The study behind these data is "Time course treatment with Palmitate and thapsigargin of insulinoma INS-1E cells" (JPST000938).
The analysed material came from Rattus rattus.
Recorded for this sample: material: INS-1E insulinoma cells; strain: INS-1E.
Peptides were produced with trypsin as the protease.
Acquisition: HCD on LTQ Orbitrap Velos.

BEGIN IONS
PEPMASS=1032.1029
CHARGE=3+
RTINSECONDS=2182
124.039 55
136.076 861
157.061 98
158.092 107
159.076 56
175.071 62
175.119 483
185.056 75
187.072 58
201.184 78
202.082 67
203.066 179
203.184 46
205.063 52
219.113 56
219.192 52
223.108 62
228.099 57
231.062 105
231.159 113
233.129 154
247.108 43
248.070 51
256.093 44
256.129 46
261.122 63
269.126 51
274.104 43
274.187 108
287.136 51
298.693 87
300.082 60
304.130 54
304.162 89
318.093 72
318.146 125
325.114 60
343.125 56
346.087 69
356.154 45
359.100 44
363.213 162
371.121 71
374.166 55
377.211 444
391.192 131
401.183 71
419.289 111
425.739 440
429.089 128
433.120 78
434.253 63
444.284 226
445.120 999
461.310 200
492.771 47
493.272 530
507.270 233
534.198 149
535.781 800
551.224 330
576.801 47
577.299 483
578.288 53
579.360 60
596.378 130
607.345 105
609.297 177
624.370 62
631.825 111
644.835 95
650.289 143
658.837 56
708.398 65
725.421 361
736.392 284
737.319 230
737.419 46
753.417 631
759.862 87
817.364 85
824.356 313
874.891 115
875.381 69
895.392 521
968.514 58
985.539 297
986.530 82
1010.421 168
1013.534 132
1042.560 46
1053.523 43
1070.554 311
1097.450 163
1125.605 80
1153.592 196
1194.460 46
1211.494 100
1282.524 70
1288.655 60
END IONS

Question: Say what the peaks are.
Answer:
136.076	Y immonium
157.061	internal SS-H2O
158.092	y1-NH3
159.076	internal AS
175.071	internal SS
175.119	y1
185.056	internal SD-H2O
187.072	internal DA
202.082	internal NS
203.066	internal SD
205.063	internal GM(+15.99)
231.062	internal DD
231.159	b1 2+
233.129	internal PY-CO
248.070	internal C(+57.02)S
256.093	internal SDA-H2O
261.122	internal PY
274.104	internal SDA
287.136	y2-NH3
300.082	internal SDD-H2O
304.162	y2
318.093	internal SDD
318.146	internal PYG
346.087	internal DDD
374.166	y3-NH3
377.211	b3 2+
391.192	y3
425.739	b4 2+
433.120	internal SDDD
461.310	b1
507.270	b5 2+
534.198	y4-NH3
535.781	b6 2+
551.224	y4
596.378	a2
607.345	b2-NH3
609.297	b7 2+
624.370	b2
650.289	y5
725.421	a3
736.392	b3-NH3
737.319	y6
753.417	b3
824.356	y7
895.392	y8
985.539	a5
986.530	a5 iso1
1010.421	y9
1013.534	b5
1042.560	a6
1053.523	b6-NH3
1070.554	b6
1097.450	y10
1153.592	b7-CH4SO
1194.460	y11-NH3
1211.494	y11
1282.524	y12

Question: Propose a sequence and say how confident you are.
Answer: (+304.21)-RYEPYGM(+15.99)YSDDDANSDASSVC(+57.02)SER - 99%

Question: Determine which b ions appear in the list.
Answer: b1, b2, b3, b4, b5, b6 and b7.